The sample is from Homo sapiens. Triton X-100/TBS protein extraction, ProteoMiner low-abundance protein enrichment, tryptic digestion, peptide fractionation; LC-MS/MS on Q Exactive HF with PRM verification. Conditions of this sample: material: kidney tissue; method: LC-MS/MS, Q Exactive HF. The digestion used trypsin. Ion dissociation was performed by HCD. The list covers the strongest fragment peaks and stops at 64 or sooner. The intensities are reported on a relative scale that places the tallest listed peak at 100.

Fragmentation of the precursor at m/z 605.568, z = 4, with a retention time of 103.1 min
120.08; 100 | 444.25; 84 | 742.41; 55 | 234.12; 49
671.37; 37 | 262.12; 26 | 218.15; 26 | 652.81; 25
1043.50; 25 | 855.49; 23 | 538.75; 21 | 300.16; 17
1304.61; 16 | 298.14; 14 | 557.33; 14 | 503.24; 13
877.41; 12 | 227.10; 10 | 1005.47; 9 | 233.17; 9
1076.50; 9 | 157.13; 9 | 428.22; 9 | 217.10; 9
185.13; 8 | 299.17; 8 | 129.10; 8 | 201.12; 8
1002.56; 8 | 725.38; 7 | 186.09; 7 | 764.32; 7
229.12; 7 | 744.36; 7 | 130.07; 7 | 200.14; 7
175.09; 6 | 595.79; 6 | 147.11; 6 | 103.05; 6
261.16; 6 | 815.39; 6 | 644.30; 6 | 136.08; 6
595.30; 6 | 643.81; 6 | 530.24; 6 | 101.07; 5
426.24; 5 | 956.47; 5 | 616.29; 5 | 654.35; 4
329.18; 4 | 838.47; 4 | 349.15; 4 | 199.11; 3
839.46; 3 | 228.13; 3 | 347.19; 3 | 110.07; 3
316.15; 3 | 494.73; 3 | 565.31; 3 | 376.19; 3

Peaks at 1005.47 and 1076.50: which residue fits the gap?
They sit 71.03 apart, and that matches alanine (A) (residue mass 71.04).

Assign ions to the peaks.
- y1+, 147.11
- y2+, 218.15
- y3+, 347.19
- y4+, 444.25
- y5+, 557.33
- y6+, 671.37
- y7+, 742.41
- y8+, 855.49
- y9+, 1002.56
- b2+, 262.12
- b3+, 349.15
- b7+, 764.32
- b8+, 877.41
- b9+, 1005.47
- b9++, 503.24
- b10+, 1076.50
- b10++, 538.75
- b11++, 595.30
- b12+, 1304.61
- b12++, 652.81
- y1-H2O+, 129.10
- y2-H2O+, 200.14
- y2-NH3+, 201.12
- y3-H2O+, 329.18
- y4-H2O+, 426.24
- y7-NH3+, 725.38
- y8-NH3+, 838.47
- b9-NH3++, 494.73
- b10-NH3++, 530.24
- b12-H2O++, 643.81
- b12-NH3++, 644.30
- a2+, 234.12
- AL-CO internal, 157.13
- AL internal, 185.13
- AN internal, 186.09
- PE-CO internal, 199.11
- PE internal, 227.10
- NL internal, 228.13
- DI internal, 229.12
- IF-CO internal, 233.17
- IF internal, 261.16
- PEA internal, 298.14
- LAN internal, 299.17
- ALD internal, 300.16
- DIF internal, 376.19
- DIQA internal, 428.22
- Imm-Q, 101.07
- Imm-F, 120.08
- b11++ iso1, 595.79

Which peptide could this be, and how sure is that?
NFSGKDDIQALDIFLANLPEAK
Reliability: 99%